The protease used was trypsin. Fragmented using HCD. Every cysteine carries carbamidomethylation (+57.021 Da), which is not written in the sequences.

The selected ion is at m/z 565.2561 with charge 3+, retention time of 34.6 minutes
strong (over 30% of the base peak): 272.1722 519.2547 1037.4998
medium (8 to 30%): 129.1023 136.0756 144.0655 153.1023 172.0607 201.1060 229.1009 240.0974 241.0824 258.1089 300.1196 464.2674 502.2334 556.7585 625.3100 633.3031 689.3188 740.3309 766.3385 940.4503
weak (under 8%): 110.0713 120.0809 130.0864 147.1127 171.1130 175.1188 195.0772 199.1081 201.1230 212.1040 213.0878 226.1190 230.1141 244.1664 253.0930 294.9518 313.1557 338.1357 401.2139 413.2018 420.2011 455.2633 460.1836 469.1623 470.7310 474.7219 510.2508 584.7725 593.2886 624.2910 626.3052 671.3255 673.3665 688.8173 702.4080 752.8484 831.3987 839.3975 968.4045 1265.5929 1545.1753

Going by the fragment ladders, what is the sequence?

The uncharged mass of the precursor at m/z 565.2561 (3+) is 1692.746 Da.

y ladder, read from the C-terminal end, beginning with water plus a proton (19.018):
y1 175.1188: +156.1010 = R
y2 272.1722: +97.0534 = P
y3 401.2139: +129.0417 = E
y5 625.3100: +224.0961 = perhaps H + S (order unknown)
y6 740.3309: +115.0209 = D
y7 839.3975: +99.0666 = V
y8 940.4503: +101.0528 = T
y9 1037.4998: +97.0495 = P
y11 1265.5929: +228.0931 = perhaps D + L/I, or E + V, or M + P, or N + N (order unknown)
Last y ion to whole peptide (MH+): 428.16 = a gap (residues unknown)

The b-ion series, read from the N-terminus, with a start of 1.007 (one proton):
b 172.0607: +171.0534 = perhaps G + N (order unknown)
b 300.1196: +128.0589 = Q

Given the precursor mass, the b ion at 300.1196 and the y ion at 1265.5929 break bonds that are 129.05 apart: E

From these steps alone: (171.0534 Da)QE(228.0931 Da)PTVD(224.0961 Da)EPR.

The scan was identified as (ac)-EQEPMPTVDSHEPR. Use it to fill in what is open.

Gap 171.0534 -> (ac)-E (171.053)
Gap 228.0931 -> PM (228.093)
Gap 224.0961 -> SH (224.091)
The whole peptide comes to 1692.741 Da, against 1692.746 measured.

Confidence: 99%
Assignments: immonium H 110.0713; a1 144.0655; int. PT-CO 171.1130; b1 172.0607; y1 175.1188; int. PT 199.1081; int. PM-CO 201.1060; int. TV 201.1230; int. PM 229.1009; int. QE-CO 230.1141; int. QE-H2O 240.0974; int. QE 258.1089; y2 272.1722; b2 300.1196; y5 2+ 313.1557; y3 401.2139; int. PTVD 413.2018; y7 2+ 420.2011; y8 2+ 470.7310; y9-H2O 2+ 510.2508; y9 2+ 519.2547; y10 2+ 584.7725; y11-H2O 2+ 624.2910; y5 625.3100; y11 2+ 633.3031; y12-H2O 2+ 688.8173; y12-NH3 2+ 689.3188; y6 740.3309; y13-H2O 2+ 752.8484; y7 839.3975; y8 940.4503; y9 1037.4998; y11 1265.5929